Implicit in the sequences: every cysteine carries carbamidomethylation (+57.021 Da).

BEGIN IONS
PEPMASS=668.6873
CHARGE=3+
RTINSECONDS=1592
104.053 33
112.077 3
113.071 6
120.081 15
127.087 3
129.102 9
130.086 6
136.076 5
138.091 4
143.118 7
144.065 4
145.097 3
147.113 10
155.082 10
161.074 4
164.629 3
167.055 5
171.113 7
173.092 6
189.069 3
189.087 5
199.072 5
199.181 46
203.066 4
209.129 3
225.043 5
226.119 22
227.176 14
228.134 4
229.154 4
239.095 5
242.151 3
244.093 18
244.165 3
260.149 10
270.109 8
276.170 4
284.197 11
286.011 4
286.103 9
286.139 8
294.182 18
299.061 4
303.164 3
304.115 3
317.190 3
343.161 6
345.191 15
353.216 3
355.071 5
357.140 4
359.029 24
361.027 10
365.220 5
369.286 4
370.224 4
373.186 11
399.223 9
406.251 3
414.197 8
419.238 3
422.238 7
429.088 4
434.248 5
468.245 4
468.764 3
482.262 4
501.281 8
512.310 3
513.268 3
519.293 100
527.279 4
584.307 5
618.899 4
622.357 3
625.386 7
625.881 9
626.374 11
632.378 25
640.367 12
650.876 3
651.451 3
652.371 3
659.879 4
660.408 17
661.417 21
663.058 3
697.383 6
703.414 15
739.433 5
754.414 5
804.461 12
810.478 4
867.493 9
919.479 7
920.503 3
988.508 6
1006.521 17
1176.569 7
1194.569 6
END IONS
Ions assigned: 147.11 is y1 +K; 294.18 is y2 +F; 365.22 is y3 +A; 422.24 is y4 +G; 519.29 is y5 +P; 260.15 is y5(2+); 632.38 is y6 +L; 703.41 is y7 +A; 804.46 is y8 +T; 1006.52 is y10 +SD; 227.18 is b2 +II; 284.20 is b3 +G; 512.31 is b5 +LD; 640.37 is b6 +Q; 739.43 is b7 +V; 810.48 is b8 +A; 867.49 is b9 +G; 129.10 is y1-H2O; 130.09 is y1-NH3; 276.17 is y2-H2O; 988.51 is y10-H2O; 1176.57 is y12-H2O; 622.36 is b6-H2O; 199.18 is a2; 127.09 is int(PG-CO); 143.12 is int(IG-CO); 145.10 is int(TA-CO); 155.08 is int(PG); 161.07 is int(GM-CO); 171.11 is int(IG); 173.09 is int(TA); 189.07 is int(GM); 203.07 is int(SD); 226.12 is int(PGA); 228.13 is int(QV); 244.09 is int(DQ); 286.10 is int(SDT-H2O); 286.14 is int(GLD); 304.12 is int(SDT); 343.16 is int(DQV); 373.19 is int(PGAF); 399.22 is int(IGLD); 414.20 is int(GLDQ); 104.05 is imm. M; 120.08 is imm. F
Matches: {"IIGLDQVAGMSDTALPGAFK": "99%"}
Calculated mass: 2003.0398 Da; Share of listed intensity explained: 64%; Bonds covered: 16 of 19; Protein: Myosin-9 (PAL_GLEAN10015410, L5KG11); Position in protein: 639-658; Taxon: Pteropus alecto; Residues the ladder does not order: L4-D5, S11-D12

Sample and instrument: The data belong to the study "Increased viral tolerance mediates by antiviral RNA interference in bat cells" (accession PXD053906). Material from Pteropus alecto was analysed. Sample conditions: strain: PaKi (bat kidney cell line); material: cell lysate immunoprecipitate; treatment: Sindbis virus (SINV-GFP) infection; dose: MOI 0.5; time: 24 h post infection; extract: J2 anti-dsRNA antibody pull-down. Peptides were generated by digestion with trypsin. The instrument was Q Exactive HF, and the fragmentation method was HCD.